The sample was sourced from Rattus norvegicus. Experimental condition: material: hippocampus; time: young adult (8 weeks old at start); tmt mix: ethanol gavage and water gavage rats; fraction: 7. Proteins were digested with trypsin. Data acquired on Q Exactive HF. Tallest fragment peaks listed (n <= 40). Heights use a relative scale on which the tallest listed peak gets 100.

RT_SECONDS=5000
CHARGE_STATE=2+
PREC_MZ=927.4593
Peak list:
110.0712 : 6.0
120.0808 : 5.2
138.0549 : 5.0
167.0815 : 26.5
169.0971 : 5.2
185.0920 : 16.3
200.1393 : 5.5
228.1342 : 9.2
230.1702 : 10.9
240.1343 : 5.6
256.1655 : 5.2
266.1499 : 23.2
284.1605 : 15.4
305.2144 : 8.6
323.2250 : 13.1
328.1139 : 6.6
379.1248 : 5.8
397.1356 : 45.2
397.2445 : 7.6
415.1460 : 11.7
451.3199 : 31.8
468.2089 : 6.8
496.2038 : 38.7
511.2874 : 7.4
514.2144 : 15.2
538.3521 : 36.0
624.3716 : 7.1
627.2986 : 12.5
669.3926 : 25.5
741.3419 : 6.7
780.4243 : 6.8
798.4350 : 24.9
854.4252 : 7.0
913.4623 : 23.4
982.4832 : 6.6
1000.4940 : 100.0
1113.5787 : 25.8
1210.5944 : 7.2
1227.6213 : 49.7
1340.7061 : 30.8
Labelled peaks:
451.32	y1
538.35	y2
669.39	y3
798.44	y4
913.46	y5
1000.49	y6
1113.58	y7
1227.62	y8
1340.71	y9
328.11	b3
415.15	b4
514.21	b5
627.30	b6
741.34	b7
854.43	b8
780.42	y4-H2O
982.48	y6-H2O
1210.59	y8-NH3
397.14	b4-H2O
496.20	b5-H2O
167.08	int(PS-H2O)
185.09	int(PS)
200.14	int(IN-CO)
228.13	int(IN)
266.15	int(PSV-H2O)
284.16	int(PSV)
397.24	int(PSVI)
511.29	int(PSVIN)
624.37	int(PSVINI)
305.21	intact tag
Suggested sequence: DDPSVINISDEMSK(+304.21)
Posterior probability: 0.99
PTMs: a TMTpro tag on K14
Calculated monoisotopic mass: 1852.9049 Da
Precursor mass error: -0.5 ppm
Bond coverage: 11 of 13
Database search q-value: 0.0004
From protein: Sodium-driven chloride bicarbonate exchanger (Slc4a10, Q80ZA5)
Protein's organism: Rattus norvegicus
Precursor neutral mass: 1852.904 Da